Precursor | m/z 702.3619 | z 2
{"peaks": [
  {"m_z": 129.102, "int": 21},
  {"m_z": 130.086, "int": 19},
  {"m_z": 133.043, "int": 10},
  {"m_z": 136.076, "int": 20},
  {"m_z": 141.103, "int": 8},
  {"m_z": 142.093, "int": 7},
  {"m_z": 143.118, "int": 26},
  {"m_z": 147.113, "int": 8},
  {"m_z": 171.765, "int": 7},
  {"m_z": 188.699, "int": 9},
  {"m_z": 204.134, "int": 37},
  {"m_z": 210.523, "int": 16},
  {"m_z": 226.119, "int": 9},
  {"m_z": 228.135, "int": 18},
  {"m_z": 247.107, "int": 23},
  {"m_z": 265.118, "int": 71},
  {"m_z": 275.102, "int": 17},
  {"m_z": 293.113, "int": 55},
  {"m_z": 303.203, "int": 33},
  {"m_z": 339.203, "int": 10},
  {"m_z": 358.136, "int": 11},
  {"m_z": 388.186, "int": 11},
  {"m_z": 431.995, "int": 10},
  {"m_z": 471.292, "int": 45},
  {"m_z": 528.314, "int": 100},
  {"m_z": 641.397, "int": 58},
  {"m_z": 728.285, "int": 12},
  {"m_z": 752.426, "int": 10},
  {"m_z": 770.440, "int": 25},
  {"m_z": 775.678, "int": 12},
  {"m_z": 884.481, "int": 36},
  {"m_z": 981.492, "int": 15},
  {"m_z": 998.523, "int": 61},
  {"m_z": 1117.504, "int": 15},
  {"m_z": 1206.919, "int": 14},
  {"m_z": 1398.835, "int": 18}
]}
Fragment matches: nothing assigned
Potential peptides: no peptide assigned
Neutral mass: 1402.709 Da

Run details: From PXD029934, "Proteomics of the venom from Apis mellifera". Species of origin: Apis mellifera. Experimental condition: material: crude venom. Cleaved with trypsin. Acquisition was done on Q Exactive HF-X.